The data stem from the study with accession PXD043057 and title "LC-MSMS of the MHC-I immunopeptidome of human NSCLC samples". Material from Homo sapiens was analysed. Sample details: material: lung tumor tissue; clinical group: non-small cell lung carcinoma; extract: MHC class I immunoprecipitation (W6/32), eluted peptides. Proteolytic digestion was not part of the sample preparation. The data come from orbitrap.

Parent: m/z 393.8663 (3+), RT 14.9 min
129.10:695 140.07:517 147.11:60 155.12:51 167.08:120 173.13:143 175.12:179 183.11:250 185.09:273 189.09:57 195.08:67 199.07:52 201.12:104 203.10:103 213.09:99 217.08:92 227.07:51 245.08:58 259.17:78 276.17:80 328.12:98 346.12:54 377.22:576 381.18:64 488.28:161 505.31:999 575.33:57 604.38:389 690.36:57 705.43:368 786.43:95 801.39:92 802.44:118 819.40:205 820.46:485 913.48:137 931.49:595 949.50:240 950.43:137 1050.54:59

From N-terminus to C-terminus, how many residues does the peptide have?
The peptide is 10 residues long.

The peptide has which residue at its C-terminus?
Arginine, R.

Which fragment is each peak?
175.12 y1+ +R, 276.17 y2+ +T, 377.22 y3+ +T, 505.31 y4+ +K, 604.38 y5+ +V, 705.43 y6+ +T, 949.50 y8+ +ED, 1050.54 y9+ +T, 488.28 y4-NH3+, 802.44 y7-H2O+, 931.49 y8-H2O+, 213.09 b2-H2O+, 203.10 a2+, 173.13 TV-CO internal, 183.11 TV-H2O internal, 189.09 DT-CO internal, 199.07 DT-H2O internal, 201.12 TV internal, 217.08 DT internal, 227.07 ED-H2O internal, 245.08 ED internal, 328.12 TED-H2O internal, 346.12 TED internal

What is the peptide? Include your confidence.
ETEDTVKTTR
Chance of being right: 99%
Not ruled out: none in contention

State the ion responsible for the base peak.
The signal at m/z 505.31 is annotated y4+: the last 4 residues (KTTR), charge 1+.

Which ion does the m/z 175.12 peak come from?
mz=175.12; ion=y1+; description=the last residue (R), charge 1+

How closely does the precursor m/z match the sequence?
Calculated m/z 393.8666 implies an error of -0.7 ppm.